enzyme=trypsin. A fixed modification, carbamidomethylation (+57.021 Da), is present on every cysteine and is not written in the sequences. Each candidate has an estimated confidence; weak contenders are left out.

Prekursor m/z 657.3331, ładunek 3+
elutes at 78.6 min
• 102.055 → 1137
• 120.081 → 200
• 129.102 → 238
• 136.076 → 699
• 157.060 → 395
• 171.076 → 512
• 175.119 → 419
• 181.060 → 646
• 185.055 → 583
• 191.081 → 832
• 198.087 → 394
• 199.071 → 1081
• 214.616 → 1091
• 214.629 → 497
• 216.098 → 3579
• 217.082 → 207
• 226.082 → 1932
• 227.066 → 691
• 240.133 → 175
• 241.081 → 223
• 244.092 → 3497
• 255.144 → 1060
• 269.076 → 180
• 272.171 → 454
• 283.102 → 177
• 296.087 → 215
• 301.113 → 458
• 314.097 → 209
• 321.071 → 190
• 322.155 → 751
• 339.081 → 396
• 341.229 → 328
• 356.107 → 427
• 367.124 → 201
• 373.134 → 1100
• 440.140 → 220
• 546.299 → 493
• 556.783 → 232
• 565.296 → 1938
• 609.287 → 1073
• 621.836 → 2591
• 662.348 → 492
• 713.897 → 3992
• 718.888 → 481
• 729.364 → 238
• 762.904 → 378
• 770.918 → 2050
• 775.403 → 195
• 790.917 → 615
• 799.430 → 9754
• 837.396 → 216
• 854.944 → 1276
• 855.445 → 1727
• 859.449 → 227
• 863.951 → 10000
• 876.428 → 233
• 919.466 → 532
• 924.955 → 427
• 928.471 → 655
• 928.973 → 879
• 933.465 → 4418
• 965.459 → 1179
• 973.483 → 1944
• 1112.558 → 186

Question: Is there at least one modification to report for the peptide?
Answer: None to report.

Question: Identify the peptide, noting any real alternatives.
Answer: NEEGNIAIRPFGGQSQPR 0.99

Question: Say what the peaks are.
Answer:
mz,ion
175.119,y1 +R
272.171,y2 +P
729.364,y7
876.428,y8 +F
973.483,y9 +P
565.296,y10^2 +R
621.836,y11^2 +I
713.897,y13^2 +IA
770.918,y14^2 +N
799.430,y15^2 +G
863.951,y16^2 +E
928.471,y17^2 +E
244.092,b2 +NE
373.134,b3 +E
255.144,y2-NH3
1112.558,y10-NH3
556.783,y10-NH3^2
790.917,y15-NH3^2
854.944,y16-H2O^2
855.445,y16-NH3^2
919.466,y17-H2O^2
226.082,b2-H2O
227.066,b2-NH3
356.107,b3-NH3
216.098,a2
283.102,internal EGN-H2O
301.113,internal EGN
341.229,internal AIR
102.055,E immonium
120.081,F immonium
928.973,y17^2 isotope

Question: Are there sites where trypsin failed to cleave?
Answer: Count: 0.

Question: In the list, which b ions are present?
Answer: b2 and b3.

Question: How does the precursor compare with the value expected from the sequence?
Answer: The mass error is +0.4 ppm, as the calculated m/z is 657.3328.

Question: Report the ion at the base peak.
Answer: The signal at m/z 863.951 corresponds to y16^2, namely the last 16 residues (EGNIAIRPFGGQSQPR), charge 2+.